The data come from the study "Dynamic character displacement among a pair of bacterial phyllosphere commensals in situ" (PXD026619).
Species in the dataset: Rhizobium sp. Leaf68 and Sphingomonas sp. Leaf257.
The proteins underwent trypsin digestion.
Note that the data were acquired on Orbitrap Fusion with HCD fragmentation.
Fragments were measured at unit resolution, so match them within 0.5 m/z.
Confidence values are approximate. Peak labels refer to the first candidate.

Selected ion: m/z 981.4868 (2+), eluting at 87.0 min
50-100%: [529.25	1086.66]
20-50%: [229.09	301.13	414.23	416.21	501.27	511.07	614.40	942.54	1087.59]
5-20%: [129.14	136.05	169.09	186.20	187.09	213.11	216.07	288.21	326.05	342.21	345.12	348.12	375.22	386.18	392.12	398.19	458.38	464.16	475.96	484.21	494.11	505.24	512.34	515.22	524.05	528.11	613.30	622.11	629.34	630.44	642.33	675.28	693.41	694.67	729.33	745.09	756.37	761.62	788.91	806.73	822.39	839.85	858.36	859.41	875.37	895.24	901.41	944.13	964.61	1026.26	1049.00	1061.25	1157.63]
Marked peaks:
mz,ion
288.21,y2+ +LR
416.21,y3+ +Q
515.22,y4+ +V
614.40,y5+ +V
729.33,y6+ +D
1086.66,y9+ +PEM
1157.63,y10+ +A
229.09,b2+ +LD
414.23,b4+ +GQ
529.25,b5+ +D
642.33,b6+ +I
398.19,y3-H2O+
858.36,b8-H2O+
386.18,a4+
501.27,a5+
136.05,Imm-Y
1087.59,y9+ M+1
Peptide: LDGQDIYAPEMDVVQLR
Est. probability: 99%
Mods: none
Molecular formula: C85H136N22O29S
Theoretical neutral mass: 1960.9564 Da
Share of listed intensity explained: 44%
Bond coverage: 11 of 16
Measured neutral mass: 1960.959 Da
Order not fixed by the main ion series: L1-D2, G3-Q4, P9-M11, L16-R17